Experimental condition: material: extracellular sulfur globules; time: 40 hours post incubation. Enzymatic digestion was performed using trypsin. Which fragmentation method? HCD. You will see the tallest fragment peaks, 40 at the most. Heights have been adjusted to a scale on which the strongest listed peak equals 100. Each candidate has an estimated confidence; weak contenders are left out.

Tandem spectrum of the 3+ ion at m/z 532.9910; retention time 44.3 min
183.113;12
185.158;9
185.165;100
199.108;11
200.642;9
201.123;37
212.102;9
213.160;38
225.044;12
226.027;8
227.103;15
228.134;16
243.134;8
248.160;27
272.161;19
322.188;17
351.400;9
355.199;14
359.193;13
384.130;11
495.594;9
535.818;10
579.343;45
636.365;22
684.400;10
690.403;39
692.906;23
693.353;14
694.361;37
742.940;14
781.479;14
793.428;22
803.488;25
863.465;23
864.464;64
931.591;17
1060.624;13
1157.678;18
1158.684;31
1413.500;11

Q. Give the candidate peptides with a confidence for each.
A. {"LVLNPEKLSILETK": 0.99}

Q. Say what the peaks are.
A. 248.160 (y2) | 690.403 (y6) | 803.488 (y7) | 931.591 (y8) | 1060.624 (y9) | 1157.678 (y10) | 579.343 (y10^2) | 636.365 (y11^2) | 692.906 (y12^2) | 213.160 (b2) | 359.193 (y3-H2O) | 684.400 (y12-NH3^2) | 185.165 (a2) | 183.113 (internal-LS-H2O) | 199.108 (internal-PE-CO) | 201.123 (internal-LS) | 212.102 (internal-NP) | 227.103 (internal-PE) | 228.134 (internal-LN) | 243.134 (internal-LE) | 355.199 (internal-PEK)